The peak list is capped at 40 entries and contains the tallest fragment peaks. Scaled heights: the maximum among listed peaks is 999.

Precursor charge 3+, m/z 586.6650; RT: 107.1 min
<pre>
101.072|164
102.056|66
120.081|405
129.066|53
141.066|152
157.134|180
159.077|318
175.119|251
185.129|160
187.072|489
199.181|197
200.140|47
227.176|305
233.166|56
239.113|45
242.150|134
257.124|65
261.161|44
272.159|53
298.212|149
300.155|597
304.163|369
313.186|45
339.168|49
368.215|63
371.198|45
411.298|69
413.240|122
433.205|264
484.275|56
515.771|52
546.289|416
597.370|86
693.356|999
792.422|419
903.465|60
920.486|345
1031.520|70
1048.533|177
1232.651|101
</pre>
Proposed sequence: GELLLALQQVFLEER
Confidence in the match: high
Other candidates: none found
Elemental formula: C80H132N20O24
Theoretical neutral mass: 1756.9723 Da
Precursor error: +0.5 ppm
Bond coverage: 13 of 14
Source protein: A-kinase anchor protein 9 (AKAP9, Q99996)
Taxon: Homo sapiens
Observed mass: 1756.973 Da
Residues the ladder does not order: G1-E2
Peak annotations: [(693.36, "y5"), (300.16, "b3"), (187.07, "b2"), (792.42, "y6"), (546.29, "y4"), (120.08, "immonium F"), (304.16, "y2"), (920.49, "y7"), (159.08, "a2"), (227.18, "internal-LL"), (433.21, "y3"), (175.12, "y1"), (199.18, "internal-LL-CO"), (157.13, "internal-LA-CO"), (1048.53, "y8"), (101.07, "immonium Q"), (185.13, "internal-LA"), (298.21, "internal-LLA"), (242.15, "internal-LQ"), (413.24, "b4"), (1232.65, "y10"), (597.37, "b6"), (1031.52, "y8-NH3"), (411.30, "internal-LLLA"), (102.06, "immonium E"), (257.12, "internal-QQ"), (903.47, "y7-NH3"), (233.17, "internal-FL-CO"), (272.16, "a3"), (515.77, "y8-H2O++"), (313.19, "internal-ALQ"), (261.16, "internal-FL")]

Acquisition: Origin (species): Homo sapiens. Sample details: material: kidney tissue; method: LC-MS/MS, Q Exactive HF. Protease used: trypsin. Fragmentation by HCD.